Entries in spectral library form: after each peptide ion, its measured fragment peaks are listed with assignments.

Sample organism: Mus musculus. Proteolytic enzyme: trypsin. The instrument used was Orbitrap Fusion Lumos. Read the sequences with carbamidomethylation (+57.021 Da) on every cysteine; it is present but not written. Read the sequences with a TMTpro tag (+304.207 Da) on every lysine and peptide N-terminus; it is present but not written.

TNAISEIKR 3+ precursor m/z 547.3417
102.055   5 imm(E)
110.072   44
112.087   8 imm(R-NH3)
116.071   5
136.076   16
158.093   9 y1-NH3
173.151   5
175.120   50 y1
230.171   37
233.181   6
283.684   6
305.216   29 tag ion
323.227   20
360.759   7 y3²⁺
388.290   12
406.264   11 b1
418.302   10
433.271   8
434.261   10
451.324   16
461.301   5
520.308   24 b2
529.238   5
563.352   12 a3
590.391   5 y2-NH3
591.341   35 b3
607.434   6
668.405   8
704.429   16 b4
705.926   7
733.933   11
734.446   15
739.938   26
740.428   16
742.446   50
742.947   82
762.483   6
919.555   11 y5-NH3
920.507   16 b6
936.583   16 y5
938.607   6
1049.669   6 y6
1120.697   6 y7
1234.742   13 y8
1254.716   9
1255.729   11
1256.727   13
1296.709   5
1299.727   6
1300.709   10
1309.736   7
1310.753   15
1311.743   17
1312.740   22
1317.737   45
1327.762   65
1329.769   100
1331.769   60
1340.770   5
1345.742   9
1355.767   12
1357.763   12
1358.767   15
1360.764   7
How sure: near certain

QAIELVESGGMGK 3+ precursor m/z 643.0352
102.056   11 imm(E)
104.053   6 imm(M)
110.072   7
113.071   2
115.087   3
120.081   5
136.076   2
143.082   3
156.077   2
159.092   3
175.120   3
181.061   2
185.166   3 int(LV-CO)
199.073   3
201.124   2 int(VE-CO)
202.084   4 int(SGG)
213.161   2 int(LV)
215.140   3
227.105   2
229.120   4 int(VE)
230.172   7
243.138   3
249.125   3
252.660   2
253.132   3
272.125   2
277.120   3
295.205   6
298.142   3
305.217   5 tag ion
309.202   8
313.115   2
314.171   2 int(AIE)
323.227   2
373.724   11
388.288   2
430.268   5
433.275   11 b1
451.322   12 y1
476.319   2 a2
503.310   2
504.313   33 b2
507.339   2
508.344   47 y2
589.408   3 a3
601.367   1
617.398   25 b3
636.862   2
639.384   7 y3
696.406   11 y4
718.446   5 a4
745.438   5
746.440   100 b4
753.429   10 y5
831.533   4 a5
840.461   9 y6
841.483   3
858.519   2
859.525   47 b5
951.497   1 y7-H2O
958.591   7 b6
969.502   5 y7
1087.644   2 b7
1130.612   2
How sure: near certain

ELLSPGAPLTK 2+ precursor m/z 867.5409
101.071   33
110.072   54
115.087   31
120.082   32
141.103   23
175.120   43
230.095   29
230.172   91
258.094   35
305.218   74 tag ion
406.260   35
434.260   100 b1
451.324   78 y1
466.241   72
468.279   27
547.346   78 b2
548.357   37
552.371   39 y2
553.821   46
603.361   29
611.359   44
649.390   34
660.430   62 b3
724.447   23
747.463   89 b4
762.505   95 y4
972.606   23
981.532   31
987.631   54 y7
988.623   74
1074.662   30 y8
1078.657   25
1121.601   26
1177.683   33
1379.645   27
How sure: near certain

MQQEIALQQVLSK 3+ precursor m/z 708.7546
101.071   19 imm(Q)
102.055   11 imm(E)
110.072   7
120.082   4
146.093   5
157.134   8 int(IA-CO)
173.151   3
182.130   3
183.114   5
185.129   8 int(IA)
200.140   7 int(QV-CO)
228.135   3 int(QV)
230.172   13
239.116   10
240.098   12 int(QE-H2O)
242.151   11 int(LQ)
252.100   4
257.125   11 int(QQ)
258.111   5 int(QE)
270.110   10
282.662   7
291.176   10
305.216   10 tag ion
338.181   3
339.170   3
346.692   17
352.116   4
356.196   3 int(QQV)
370.212   4 int(LQQ)
383.194   19
388.292   4
397.217   3
402.703   5
411.213   42
436.257   27 b1
451.324   36 y1
467.756   18
482.264   13
503.276   7
508.346   10
538.355   57 y2
564.315   31 b2
581.341   5
608.364   3
633.427   3 y3-H2O
650.445   3
651.439   58 y3
664.381   4 a3
692.376   29 b3
723.437   8
750.507   18 y4
793.429   7 a4
794.421   3
804.397   4 b4-NH3
820.424   4
821.418   100 b4
836.518   7
861.548   5 y5-NH3
878.569   6 y5
906.512   6 a5
934.504   33 b5
1005.540   45 b6
1118.620   13 b7
1246.684   4 b8
How sure: near certain